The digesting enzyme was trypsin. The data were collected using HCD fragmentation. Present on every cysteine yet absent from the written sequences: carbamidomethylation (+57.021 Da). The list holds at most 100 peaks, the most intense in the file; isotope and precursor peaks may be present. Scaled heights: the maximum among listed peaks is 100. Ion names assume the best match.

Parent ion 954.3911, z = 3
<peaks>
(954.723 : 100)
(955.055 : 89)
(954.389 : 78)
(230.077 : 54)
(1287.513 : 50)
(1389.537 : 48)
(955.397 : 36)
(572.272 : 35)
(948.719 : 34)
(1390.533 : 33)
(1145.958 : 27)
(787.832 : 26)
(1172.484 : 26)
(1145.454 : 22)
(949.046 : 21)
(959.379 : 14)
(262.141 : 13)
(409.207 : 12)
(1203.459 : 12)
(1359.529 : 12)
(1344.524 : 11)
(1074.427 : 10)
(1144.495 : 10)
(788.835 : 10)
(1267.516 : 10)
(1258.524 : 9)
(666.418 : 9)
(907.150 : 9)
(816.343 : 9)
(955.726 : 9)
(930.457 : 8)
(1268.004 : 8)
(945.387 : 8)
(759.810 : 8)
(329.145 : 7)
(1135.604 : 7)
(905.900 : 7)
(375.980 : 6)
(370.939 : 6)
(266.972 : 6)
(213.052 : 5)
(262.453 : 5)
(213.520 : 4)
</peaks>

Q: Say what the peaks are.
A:
* 262.14 = y2 +DK
* 409.21 = y3 +F
* 572.27 = y4 +Y
* 816.34 = y6 +ED
* 945.39 = y7 +E
* 1074.43 = y8 +E
* 1203.46 = y9 +E
* 1389.54 = y11 +GE
* 787.83 = y13²⁺ +GK
* 230.08 = b2 +DN
* 329.15 = b3 +V
* 1172.48 = b10
* 1287.51 = b11 +D
* 1344.52 = b12 +G
* 1145.45 = b20²⁺
* 213.05 = b2-NH3
* 1144.50 = a10
* 948.72 = precursor-NH3³⁺
* 954.39 = precursor³⁺
* 949.05 = precursor-NH3³⁺+i
* 954.72 = precursor³⁺+i
* 955.06 = precursor³⁺+2i
* 955.40 = precursor³⁺+3i
* 1145.96 = b20²⁺+i
* 1390.53 = y11+i

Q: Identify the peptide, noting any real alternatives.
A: DNVDAQEREDDGKGEEEEEDYFDK
How sure: 99%
Alternatives: none found